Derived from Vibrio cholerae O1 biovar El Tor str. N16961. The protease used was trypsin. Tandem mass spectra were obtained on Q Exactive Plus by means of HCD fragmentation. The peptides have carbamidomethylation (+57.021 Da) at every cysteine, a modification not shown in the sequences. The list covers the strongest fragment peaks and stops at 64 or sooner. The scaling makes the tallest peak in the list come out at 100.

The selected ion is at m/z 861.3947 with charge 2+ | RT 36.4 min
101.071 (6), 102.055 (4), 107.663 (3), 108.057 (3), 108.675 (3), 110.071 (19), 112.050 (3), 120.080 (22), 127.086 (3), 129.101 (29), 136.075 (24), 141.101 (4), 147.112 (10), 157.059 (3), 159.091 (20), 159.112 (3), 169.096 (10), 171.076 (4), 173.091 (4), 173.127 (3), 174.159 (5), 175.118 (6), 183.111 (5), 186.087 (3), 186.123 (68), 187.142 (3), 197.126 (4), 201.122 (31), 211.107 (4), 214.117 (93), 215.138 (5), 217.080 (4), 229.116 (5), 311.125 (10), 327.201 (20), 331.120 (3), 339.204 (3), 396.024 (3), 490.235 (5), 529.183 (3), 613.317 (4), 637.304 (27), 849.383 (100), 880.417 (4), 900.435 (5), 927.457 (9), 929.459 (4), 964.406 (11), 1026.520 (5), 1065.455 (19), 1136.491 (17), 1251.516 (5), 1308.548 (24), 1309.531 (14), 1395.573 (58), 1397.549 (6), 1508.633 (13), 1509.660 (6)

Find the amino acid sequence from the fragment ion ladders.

With m/z 861.3947 and charge 2+, the precursor has a neutral mass of 1720.775 Da.

The y series is read from the C-terminus and starts from water plus a proton (19.018):
y1 175.118: +156.100 = R
y3 490.235: +315.117 = a gap that may be E + W (this step gives no order)
y4 637.304: +147.069 = F
y6 849.383: +212.079 = a gap that may be D + P (this step gives no order)
y7 964.406: +115.023 = D
y8 1065.455: +101.049 = T
y9 1136.491: +71.036 = A
y10 1251.516: +115.025 = D
y11 1308.548: +57.032 = G
y12 1395.573: +87.025 = S
Subtract the last y ion from the whole peptide (MH+): 326.21 = an unresolved gap

b-ion series, N-terminus onward, starting at 1.007 (a proton):
b2 214.117: +213.110 = a gap that may be G + R, or N + V (this step gives no order)
b3 327.201: +113.084 = L/I

Partial sequence: [213.110 Da]LSGDATD[212.079 Da]F[315.117 Da]R. L stands for leucine or isoleucine, which have the same mass.

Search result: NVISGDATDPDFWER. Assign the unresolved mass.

213.110 = NV (calculated 213.111)
212.079 = PD (calculated 212.080)
315.117 = WE (calculated 315.122)
Peptide mass: 1720.769 Da (calculated).

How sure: secure, 99%
Ion assignments:
Imm-E: 102.055
Imm-F: 120.080
Imm-W: 159.091
internal AT: 173.091
internal IS-CO: 173.127
y1+: 175.118
internal IS-H2O: 183.111
a2+: 186.123
internal IS: 201.122
b2+: 214.117
internal TD: 217.080
b3+: 327.201
internal SGDA: 331.120
y3+: 490.235
y4+: 637.304
y6+: 849.383
y7+: 964.406
y8+: 1065.455
y9+: 1136.491
y10+: 1251.516
y11+: 1308.548
y12+: 1395.573